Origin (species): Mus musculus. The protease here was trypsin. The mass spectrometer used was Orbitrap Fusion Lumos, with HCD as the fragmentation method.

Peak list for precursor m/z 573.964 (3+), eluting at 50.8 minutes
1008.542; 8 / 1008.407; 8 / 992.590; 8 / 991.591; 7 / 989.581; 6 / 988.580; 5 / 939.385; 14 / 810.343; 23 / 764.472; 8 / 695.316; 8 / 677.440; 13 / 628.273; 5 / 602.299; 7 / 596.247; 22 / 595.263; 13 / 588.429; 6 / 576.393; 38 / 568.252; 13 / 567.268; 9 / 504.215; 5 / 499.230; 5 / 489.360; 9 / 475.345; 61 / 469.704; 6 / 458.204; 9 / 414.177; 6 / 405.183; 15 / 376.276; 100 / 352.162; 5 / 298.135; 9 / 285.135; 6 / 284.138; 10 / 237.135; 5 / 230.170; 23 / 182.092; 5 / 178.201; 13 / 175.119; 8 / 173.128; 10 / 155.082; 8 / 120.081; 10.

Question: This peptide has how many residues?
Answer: Number of residues: 13.

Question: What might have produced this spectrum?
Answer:
* QAEFHVDESTTVK[TMT6plex] (99%)

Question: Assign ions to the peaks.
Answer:
120.081 immonium F
182.092 b2-18
230.170 tag ion
237.135 int HV
285.135 int FH
298.135 b5-18^2
352.162 int HVD
376.276 y1
405.183 b7-18^2
414.177 int EFH
458.204 b4-18
469.704 b8-18^2
475.345 y2
499.230 int FHVD
576.393 y3
595.263 b5-18
596.247 b5-17
677.440 y4
695.316 b6-17
764.472 y5
810.343 b7-17
939.385 b8-17
1008.542 y7

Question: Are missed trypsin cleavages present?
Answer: Zero missed sites.

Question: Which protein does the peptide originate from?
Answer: Alpha-1-antitrypsin 1-5 (Serpina1e, Q00898), residues 223 to 235.

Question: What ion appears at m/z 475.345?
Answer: Peak m/z 475.345 -> y2: the last 2 residues (VK), charge 1+.

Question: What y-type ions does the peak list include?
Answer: y1, y2, y3, y4, y5 and y7.